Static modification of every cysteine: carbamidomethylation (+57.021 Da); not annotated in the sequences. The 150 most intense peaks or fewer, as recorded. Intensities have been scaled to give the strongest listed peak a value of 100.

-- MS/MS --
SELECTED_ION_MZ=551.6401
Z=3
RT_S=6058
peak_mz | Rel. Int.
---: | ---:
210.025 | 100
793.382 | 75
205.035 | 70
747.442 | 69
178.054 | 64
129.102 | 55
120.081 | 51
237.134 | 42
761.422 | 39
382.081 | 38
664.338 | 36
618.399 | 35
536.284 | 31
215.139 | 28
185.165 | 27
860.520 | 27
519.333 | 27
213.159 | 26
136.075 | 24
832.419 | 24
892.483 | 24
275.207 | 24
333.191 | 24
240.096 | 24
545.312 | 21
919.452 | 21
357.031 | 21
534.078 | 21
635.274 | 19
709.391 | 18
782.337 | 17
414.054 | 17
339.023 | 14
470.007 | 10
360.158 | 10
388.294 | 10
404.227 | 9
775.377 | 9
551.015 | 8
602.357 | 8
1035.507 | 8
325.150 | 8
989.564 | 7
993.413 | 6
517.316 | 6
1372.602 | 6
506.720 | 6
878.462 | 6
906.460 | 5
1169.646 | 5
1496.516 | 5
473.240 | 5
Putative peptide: VHGLEQEIEVMLKK
Estimated probability: 99%
Close rivals: none
Calculated mass: 1651.8967 Da
Precursor mass error: +1.1 ppm
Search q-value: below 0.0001
Order not fixed by the main ion series: V1-H2, G3-E5
Peak assignments: 129.102 = y1-18, 237.134 = b2, 275.207 = y2, 360.158 = EVM internal, 388.294 = y3, 473.240 = IEVM internal, 519.333 = y4, 536.284 = b5, 618.399 = y5, 664.338 = b6, 747.442 = y6, 775.377 = b7-18, 793.382 = b7, 860.520 = y7, 906.460 = b8, 989.564 = y8, 1035.507 = b9

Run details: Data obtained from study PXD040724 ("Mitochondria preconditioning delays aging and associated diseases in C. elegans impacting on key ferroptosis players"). Source organism: Caenorhabditis elegans. Experimental condition: material: whole worms; extract: tryptic digest of worm lysate. Enzymatic digestion was performed using trypsin. The data come from Q Exactive.